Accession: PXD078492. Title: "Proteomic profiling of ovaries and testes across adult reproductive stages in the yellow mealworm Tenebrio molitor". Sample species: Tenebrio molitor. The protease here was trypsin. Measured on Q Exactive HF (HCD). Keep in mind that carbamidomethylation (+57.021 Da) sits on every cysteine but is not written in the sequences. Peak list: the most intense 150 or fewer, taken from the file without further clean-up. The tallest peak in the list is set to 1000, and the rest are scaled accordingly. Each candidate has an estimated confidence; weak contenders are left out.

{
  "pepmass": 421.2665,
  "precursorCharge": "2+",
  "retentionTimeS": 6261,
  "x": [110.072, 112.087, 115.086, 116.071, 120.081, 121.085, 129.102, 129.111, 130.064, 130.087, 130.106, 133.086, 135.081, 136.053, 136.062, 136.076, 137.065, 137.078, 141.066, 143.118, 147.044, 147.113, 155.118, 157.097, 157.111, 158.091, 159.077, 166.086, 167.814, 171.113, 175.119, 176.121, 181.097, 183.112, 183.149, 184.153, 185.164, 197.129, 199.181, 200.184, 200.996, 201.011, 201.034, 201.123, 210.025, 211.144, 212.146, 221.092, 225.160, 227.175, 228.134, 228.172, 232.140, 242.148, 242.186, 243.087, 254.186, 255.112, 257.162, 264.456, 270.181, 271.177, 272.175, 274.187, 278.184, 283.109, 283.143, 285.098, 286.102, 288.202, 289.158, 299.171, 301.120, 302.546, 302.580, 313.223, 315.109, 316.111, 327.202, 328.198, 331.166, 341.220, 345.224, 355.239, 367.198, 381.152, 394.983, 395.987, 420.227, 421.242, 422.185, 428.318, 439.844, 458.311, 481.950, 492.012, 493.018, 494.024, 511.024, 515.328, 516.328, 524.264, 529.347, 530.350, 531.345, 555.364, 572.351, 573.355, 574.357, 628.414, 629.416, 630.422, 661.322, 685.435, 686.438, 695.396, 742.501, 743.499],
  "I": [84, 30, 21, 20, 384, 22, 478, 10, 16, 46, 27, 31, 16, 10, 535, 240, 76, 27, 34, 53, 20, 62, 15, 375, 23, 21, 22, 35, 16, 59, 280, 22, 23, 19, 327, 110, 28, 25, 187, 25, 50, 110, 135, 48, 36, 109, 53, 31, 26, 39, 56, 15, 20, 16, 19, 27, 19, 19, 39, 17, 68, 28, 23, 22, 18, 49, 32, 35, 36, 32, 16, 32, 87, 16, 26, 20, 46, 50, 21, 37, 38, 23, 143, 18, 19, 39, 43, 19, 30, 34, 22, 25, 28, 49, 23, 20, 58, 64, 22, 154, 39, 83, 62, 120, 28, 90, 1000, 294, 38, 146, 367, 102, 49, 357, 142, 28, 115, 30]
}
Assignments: 112.087 imm(R-NH3), 129.102 a1, 157.097 b1, 158.091 y1-NH3, 175.119 y1, 176.121 y1 M+1, 228.134 int. IGG, 242.148 int. GLA, 242.186 a2, 257.162 y2-NH3, 270.181 b2, 274.187 y2, 299.171 int. GGLA, 327.202 b3, 328.198 y3-NH3, 341.220 int. IGGL, 345.224 y3, 458.311 y4, 515.328 y5, 516.328 y5 M+1, 572.351 y6, 573.355 y6 M+1, 574.357 y6 M+2, 685.435 y7, 686.438 y7 M+1
Matches:
1. (carb)-LIGGLAVR [0.90]
PTMs: carbamylation on the N-terminus; Elemental formula: C37H68N12O10; Calculated monoisotopic mass: 840.5181 Da; Matched intensity: 40%; Cleavages seen: 7 of 7; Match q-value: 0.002; Source protein: 40S ribosomal protein S3 (RpS3, A0A077CUU1); Position in protein: 109-116; Measured neutral mass: 840.518 Da; Stretches of unproven order: none